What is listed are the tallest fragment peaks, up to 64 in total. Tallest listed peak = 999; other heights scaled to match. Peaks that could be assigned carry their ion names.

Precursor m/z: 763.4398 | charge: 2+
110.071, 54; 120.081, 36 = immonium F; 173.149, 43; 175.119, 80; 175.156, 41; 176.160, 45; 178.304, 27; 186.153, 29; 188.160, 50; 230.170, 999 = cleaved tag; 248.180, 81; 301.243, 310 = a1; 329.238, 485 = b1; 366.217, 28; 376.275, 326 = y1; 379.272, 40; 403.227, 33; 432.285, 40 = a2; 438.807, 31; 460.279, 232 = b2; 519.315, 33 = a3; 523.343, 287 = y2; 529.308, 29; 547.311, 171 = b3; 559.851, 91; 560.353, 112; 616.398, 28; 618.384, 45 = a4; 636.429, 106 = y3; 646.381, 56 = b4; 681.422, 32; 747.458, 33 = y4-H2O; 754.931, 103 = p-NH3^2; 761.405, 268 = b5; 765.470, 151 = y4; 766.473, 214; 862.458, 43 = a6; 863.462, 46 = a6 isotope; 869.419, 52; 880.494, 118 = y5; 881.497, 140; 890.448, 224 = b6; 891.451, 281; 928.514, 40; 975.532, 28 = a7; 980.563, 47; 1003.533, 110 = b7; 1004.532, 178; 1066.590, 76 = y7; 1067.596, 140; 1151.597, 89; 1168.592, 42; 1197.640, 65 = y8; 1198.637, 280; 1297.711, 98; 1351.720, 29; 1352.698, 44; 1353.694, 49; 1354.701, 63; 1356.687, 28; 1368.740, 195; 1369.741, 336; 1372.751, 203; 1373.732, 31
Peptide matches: {"[+229.1629]-VMSVDEIFK[+229.1629]": 0.99}
Modified residues: a TMT 6/10/11-plex tag on the N-terminus and a TMT 6/10/11-plex tag on K9 | Elemental formula: C64[13C]8H118N12[15N]2O19S | Precursor error: +1.5 ppm | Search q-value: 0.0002 | Protein: E3 ubiquitin-protein ligase UHRF2 (Uhrf2, Q7TMI3) | Protein positions: 300-308 | Neutral mass: 1524.865 Da | Stretches of unproven order: none

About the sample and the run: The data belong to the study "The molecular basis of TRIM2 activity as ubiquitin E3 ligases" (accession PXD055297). The study covers Homo sapiens and Mus musculus. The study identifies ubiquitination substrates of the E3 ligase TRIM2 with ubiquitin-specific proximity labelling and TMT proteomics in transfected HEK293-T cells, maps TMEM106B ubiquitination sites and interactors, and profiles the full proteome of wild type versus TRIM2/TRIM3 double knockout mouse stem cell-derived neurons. Sample details: method: TMT isobaric labelling, high pH reversed-phase fractionation, nanoLC-MS/MS DDA; fraction: fraction 3. Digested with trypsin. Fragmented using HCD.